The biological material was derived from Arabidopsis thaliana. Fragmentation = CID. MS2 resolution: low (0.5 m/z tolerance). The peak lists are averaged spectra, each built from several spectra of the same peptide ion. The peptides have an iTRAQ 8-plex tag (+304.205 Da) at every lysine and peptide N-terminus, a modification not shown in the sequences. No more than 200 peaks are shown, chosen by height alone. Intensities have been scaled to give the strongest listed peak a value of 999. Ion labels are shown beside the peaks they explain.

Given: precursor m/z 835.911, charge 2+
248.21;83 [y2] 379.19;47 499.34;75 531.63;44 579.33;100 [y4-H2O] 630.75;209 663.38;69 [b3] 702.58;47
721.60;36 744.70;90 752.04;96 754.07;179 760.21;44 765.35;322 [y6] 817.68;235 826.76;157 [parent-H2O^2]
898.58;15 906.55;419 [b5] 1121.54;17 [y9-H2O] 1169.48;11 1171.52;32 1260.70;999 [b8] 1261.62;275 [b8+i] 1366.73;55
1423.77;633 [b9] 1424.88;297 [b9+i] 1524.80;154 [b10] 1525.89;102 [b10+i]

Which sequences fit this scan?
NIMENPAWYTQ
Confidence in the match: 0.99
Next best: none close

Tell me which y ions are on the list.
y2 and y6.

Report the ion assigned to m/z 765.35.
The peak at m/z 765.35 is y6: the last 6 residues (PAWYTQ), charge 1+.

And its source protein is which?
Glycine dehydrogenase (decarboxylating) 1, mitochondrial (GLDP1, Q94B78), residues 168 to 178; number of other genes with the same peptide: 1.